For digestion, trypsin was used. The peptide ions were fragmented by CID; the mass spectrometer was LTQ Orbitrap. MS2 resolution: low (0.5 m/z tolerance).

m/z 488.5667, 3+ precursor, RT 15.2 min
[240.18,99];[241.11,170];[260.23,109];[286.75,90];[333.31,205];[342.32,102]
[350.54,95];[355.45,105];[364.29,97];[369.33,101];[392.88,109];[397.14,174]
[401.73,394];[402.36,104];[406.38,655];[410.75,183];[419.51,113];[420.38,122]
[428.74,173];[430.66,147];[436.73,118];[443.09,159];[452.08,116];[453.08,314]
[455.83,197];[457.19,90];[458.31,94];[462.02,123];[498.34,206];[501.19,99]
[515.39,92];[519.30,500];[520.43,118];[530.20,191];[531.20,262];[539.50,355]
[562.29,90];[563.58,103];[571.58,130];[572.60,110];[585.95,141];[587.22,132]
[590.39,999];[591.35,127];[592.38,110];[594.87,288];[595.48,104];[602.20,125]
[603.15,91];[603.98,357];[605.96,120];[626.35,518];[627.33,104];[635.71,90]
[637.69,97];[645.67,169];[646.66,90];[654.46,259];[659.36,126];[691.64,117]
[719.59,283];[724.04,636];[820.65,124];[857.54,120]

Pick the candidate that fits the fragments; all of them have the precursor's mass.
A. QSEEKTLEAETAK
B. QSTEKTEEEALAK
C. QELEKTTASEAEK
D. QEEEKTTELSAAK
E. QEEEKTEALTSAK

E fits best. Tally of matched b and y ions: 4 for A, 3 for B, 4 for C, 6 for D and 11 for E.

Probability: 99%
Ion assignments: b2-H2O = 240.18, y4 = 406.38, y8++ = 410.75, y5 = 519.30, y5 isotope = 520.43, y10++ = 539.50, y6 = 590.39, y6 isotope = 591.35, y11++ = 603.98, b5-H2O = 626.35, b5-H2O isotope = 627.33, b12++ or y12-H2O++ = 659.36, y7 = 719.59, y8 = 820.65